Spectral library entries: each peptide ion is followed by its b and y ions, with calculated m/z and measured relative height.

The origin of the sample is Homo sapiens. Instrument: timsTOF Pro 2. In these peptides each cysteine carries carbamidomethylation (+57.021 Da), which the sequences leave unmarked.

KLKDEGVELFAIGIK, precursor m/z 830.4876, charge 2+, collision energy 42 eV
m/z=1400.778 | RelativeIntensity=39 | assignment=b13;
m/z=1290.694 | RelativeIntensity=34 | assignment=y12;
m/z=1230.673 | RelativeIntensity=51 | assignment=b11;
m/z=1159.636 | RelativeIntensity=47 | assignment=b10;
m/z=1046.625 | RelativeIntensity=36 | assignment=y10;
m/z=1012.567 | RelativeIntensity=70 | assignment=b9;
m/z=899.483 | RelativeIntensity=24 | assignment=b8;
m/z=770.441 | RelativeIntensity=54 | assignment=b7;
m/z=671.372 | RelativeIntensity=60 | assignment=b6;
m/z=501.340 | RelativeIntensity=58 | assignment=y5;
m/z=485.308 | RelativeIntensity=72 | assignment=b4;
m/z=430.302 | RelativeIntensity=100 | assignment=y4;
m/z=317.218 | RelativeIntensity=46 | assignment=y3

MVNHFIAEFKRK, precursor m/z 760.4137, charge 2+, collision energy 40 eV
m/z=1289.711 | RelativeIntensity=42 | assignment=y10;
m/z=1175.668 | RelativeIntensity=61 | assignment=y9;
m/z=1038.609 | RelativeIntensity=56 | assignment=y8;
m/z=942.450 | RelativeIntensity=64 | assignment=b8;
m/z=891.541 | RelativeIntensity=100 | assignment=y7;
m/z=813.408 | RelativeIntensity=61 | assignment=b7;
m/z=778.457 | RelativeIntensity=60 | assignment=y6;
m/z=742.370 | RelativeIntensity=45 | assignment=b6;
m/z=707.420 | RelativeIntensity=61 | assignment=y5;
m/z=629.286 | RelativeIntensity=77 | assignment=b5;
m/z=578.377 | RelativeIntensity=58 | assignment=y4;
m/z=482.218 | RelativeIntensity=67 | assignment=b4;
m/z=345.159 | RelativeIntensity=82 | assignment=b3

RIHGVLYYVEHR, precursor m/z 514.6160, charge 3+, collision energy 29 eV
m/z=979.500 | RelativeIntensity=67 | assignment=y7;
m/z=866.416 | RelativeIntensity=86 | assignment=y6;
m/z=839.489 | RelativeIntensity=39 | assignment=b7;
m/z=703.352 | RelativeIntensity=58 | assignment=y5;
m/z=676.425 | RelativeIntensity=100 | assignment=b6;
m/z=563.341 | RelativeIntensity=60 | assignment=b5;
m/z=540.289 | RelativeIntensity=42 | assignment=y4;
m/z=420.248 | RelativeIntensity=45 | assignment=b7^2+

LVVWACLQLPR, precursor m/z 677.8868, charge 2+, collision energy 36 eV
m/z=1142.614 | RelativeIntensity=68 | assignment=y9;
m/z=1043.546 | RelativeIntensity=27 | assignment=y8;
m/z=857.466 | RelativeIntensity=47 | assignment=y7;
m/z=786.429 | RelativeIntensity=62 | assignment=y6;
m/z=513.314 | RelativeIntensity=100 | assignment=y4;
m/z=385.256 | RelativeIntensity=88 | assignment=y3

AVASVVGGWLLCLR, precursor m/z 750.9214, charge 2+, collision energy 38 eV
m/z=1259.693 | RelativeIntensity=49 | assignment=y11;
m/z=1172.661 | RelativeIntensity=58 | assignment=y10;
m/z=1073.592 | RelativeIntensity=78 | assignment=y9;
m/z=974.524 | RelativeIntensity=100 | assignment=y8;
m/z=917.503 | RelativeIntensity=37 | assignment=y7;
m/z=860.481 | RelativeIntensity=28 | assignment=y6;
m/z=584.340 | RelativeIntensity=39 | assignment=b7;
m/z=561.318 | RelativeIntensity=61 | assignment=y4;
m/z=527.319 | RelativeIntensity=52 | assignment=b6;
m/z=448.234 | RelativeIntensity=48 | assignment=y3;
m/z=428.250 | RelativeIntensity=31 | assignment=b5

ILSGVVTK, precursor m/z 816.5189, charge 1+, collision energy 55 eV
m/z=703.435 | RelativeIntensity=100 | assignment=y7;
m/z=670.413 | RelativeIntensity=67 | assignment=b7;
m/z=590.351 | RelativeIntensity=78 | assignment=y6;
m/z=569.366 | RelativeIntensity=89 | assignment=b6;
m/z=503.319 | RelativeIntensity=56 | assignment=y5;
m/z=470.297 | RelativeIntensity=92 | assignment=b5;
m/z=446.297 | RelativeIntensity=30 | assignment=y4;
m/z=371.229 | RelativeIntensity=97 | assignment=b4;
m/z=347.229 | RelativeIntensity=88 | assignment=y3

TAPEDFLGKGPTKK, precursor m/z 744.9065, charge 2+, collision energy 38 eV
m/z=1316.721 | RelativeIntensity=70 | assignment=y12;
m/z=1219.668 | RelativeIntensity=92 | assignment=y11;
m/z=1090.625 | RelativeIntensity=44 | assignment=y10;
m/z=975.599 | RelativeIntensity=100 | assignment=y9;
m/z=831.388 | RelativeIntensity=67 | assignment=b8;
m/z=828.530 | RelativeIntensity=73 | assignment=y8;
m/z=774.367 | RelativeIntensity=98 | assignment=b7;
m/z=715.446 | RelativeIntensity=85 | assignment=y7;
m/z=661.283 | RelativeIntensity=81 | assignment=b6;
m/z=530.330 | RelativeIntensity=91 | assignment=y5;
m/z=514.214 | RelativeIntensity=98 | assignment=b5

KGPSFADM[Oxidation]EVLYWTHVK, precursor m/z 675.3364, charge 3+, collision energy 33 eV
m/z=1354.635 | RelativeIntensity=10 | assignment=b12;
m/z=1174.625 | RelativeIntensity=11 | assignment=y9;
m/z=1078.487 | RelativeIntensity=58 | assignment=b10;
m/z=1045.583 | RelativeIntensity=23 | assignment=y8;
m/z=979.419 | RelativeIntensity=60 | assignment=b9;
m/z=946.515 | RelativeIntensity=37 | assignment=y7;
m/z=889.914 | RelativeIntensity=47 | assignment=b15^2+;
m/z=850.376 | RelativeIntensity=29 | assignment=b8;
m/z=833.430 | RelativeIntensity=100 | assignment=y6;
m/z=703.341 | RelativeIntensity=41 | assignment=b7;
m/z=670.367 | RelativeIntensity=33 | assignment=y5;
m/z=588.314 | RelativeIntensity=40 | assignment=b6;
m/z=539.747 | RelativeIntensity=86 | assignment=b10^2+;
m/z=523.295 | RelativeIntensity=43 | assignment=y8^2+;
m/z=517.277 | RelativeIntensity=32 | assignment=b5;
m/z=490.213 | RelativeIntensity=67 | assignment=b9^2+;
m/z=484.288 | RelativeIntensity=33 | assignment=y4;
m/z=473.761 | RelativeIntensity=63 | assignment=y7^2+;
m/z=425.692 | RelativeIntensity=63 | assignment=b8^2+;
m/z=417.219 | RelativeIntensity=66 | assignment=y6^2+;
m/z=383.240 | RelativeIntensity=49 | assignment=y3;
m/z=370.208 | RelativeIntensity=17 | assignment=b4

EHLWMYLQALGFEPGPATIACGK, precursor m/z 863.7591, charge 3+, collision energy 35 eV
m/z=1172.556 | RelativeIntensity=33 | assignment=b9;
m/z=1101.519 | RelativeIntensity=43 | assignment=b8;
m/z=1100.541 | RelativeIntensity=51 | assignment=y11;
m/z=973.460 | RelativeIntensity=43 | assignment=b7;
m/z=971.498 | RelativeIntensity=38 | assignment=y10;
m/z=874.445 | RelativeIntensity=33 | assignment=y9;
m/z=865.451 | RelativeIntensity=71 | assignment=y17^2+;
m/z=817.424 | RelativeIntensity=47 | assignment=y8;
m/z=697.313 | RelativeIntensity=56 | assignment=b5;
m/z=643.324 | RelativeIntensity=58 | assignment=b10^2+;
m/z=624.308 | RelativeIntensity=55 | assignment=y12^2+;
m/z=586.781 | RelativeIntensity=86 | assignment=b9^2+;
m/z=548.286 | RelativeIntensity=51 | assignment=y5;
m/z=409.215 | RelativeIntensity=100 | assignment=y8^2+

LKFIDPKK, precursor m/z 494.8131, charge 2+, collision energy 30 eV
m/z=875.535 | RelativeIntensity=27 | assignment=y7;
m/z=747.440 | RelativeIntensity=41 | assignment=y6;
m/z=714.419 | RelativeIntensity=63 | assignment=b6;
m/z=617.366 | RelativeIntensity=25 | assignment=b5;
m/z=600.372 | RelativeIntensity=42 | assignment=y5;
m/z=487.287 | RelativeIntensity=48 | assignment=y4;
m/z=372.261 | RelativeIntensity=100 | assignment=y3;
m/z=275.208 | RelativeIntensity=32 | assignment=y2

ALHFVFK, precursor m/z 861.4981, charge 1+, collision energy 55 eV
m/z=790.461 | RelativeIntensity=51 | assignment=y6;
m/z=715.393 | RelativeIntensity=34 | assignment=b6;
m/z=677.377 | RelativeIntensity=54 | assignment=y5;
m/z=568.324 | RelativeIntensity=100 | assignment=b5;
m/z=540.318 | RelativeIntensity=67 | assignment=y4;
m/z=469.256 | RelativeIntensity=67 | assignment=b4;
m/z=393.250 | RelativeIntensity=37 | assignment=y3;
m/z=322.187 | RelativeIntensity=72 | assignment=b3;
m/z=294.181 | RelativeIntensity=54 | assignment=y2